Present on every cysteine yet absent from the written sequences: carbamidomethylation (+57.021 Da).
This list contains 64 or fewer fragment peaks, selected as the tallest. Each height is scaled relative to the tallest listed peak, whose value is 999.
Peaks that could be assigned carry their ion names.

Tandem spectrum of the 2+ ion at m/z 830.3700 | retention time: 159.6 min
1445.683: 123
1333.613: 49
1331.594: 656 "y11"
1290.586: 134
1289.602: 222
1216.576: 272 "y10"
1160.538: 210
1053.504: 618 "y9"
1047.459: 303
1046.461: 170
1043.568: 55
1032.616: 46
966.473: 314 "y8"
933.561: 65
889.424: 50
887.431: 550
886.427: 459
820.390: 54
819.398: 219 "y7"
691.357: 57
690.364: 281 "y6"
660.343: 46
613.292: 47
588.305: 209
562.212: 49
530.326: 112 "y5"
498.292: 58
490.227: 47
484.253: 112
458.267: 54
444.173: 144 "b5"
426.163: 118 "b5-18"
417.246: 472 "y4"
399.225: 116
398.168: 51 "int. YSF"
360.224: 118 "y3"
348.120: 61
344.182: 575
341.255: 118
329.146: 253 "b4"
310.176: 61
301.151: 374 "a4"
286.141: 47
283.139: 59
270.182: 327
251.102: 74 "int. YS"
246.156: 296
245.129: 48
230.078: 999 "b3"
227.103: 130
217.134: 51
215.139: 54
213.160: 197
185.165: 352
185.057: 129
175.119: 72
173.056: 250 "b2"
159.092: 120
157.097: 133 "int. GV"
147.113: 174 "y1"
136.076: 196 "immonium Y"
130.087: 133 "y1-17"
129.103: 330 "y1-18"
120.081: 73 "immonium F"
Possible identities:
1. DGGVDYSFECIGNVK (confident)
Monoisotopic mass: 1658.7246 Da; Source protein: Alcohol dehydrogenase class-3 (ADH5, P11766); Protein positions: 259-273; Protein's organism: Homo sapiens

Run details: The sample material stems from Homo sapiens. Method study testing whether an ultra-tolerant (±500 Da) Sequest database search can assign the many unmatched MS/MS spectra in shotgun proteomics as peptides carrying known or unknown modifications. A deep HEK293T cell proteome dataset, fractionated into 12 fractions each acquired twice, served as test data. Experimental condition: strain: HEK293T; material: cells; method: Q Exactive, data-dependent MS/MS. For these spectra the fragmentation method was HCD.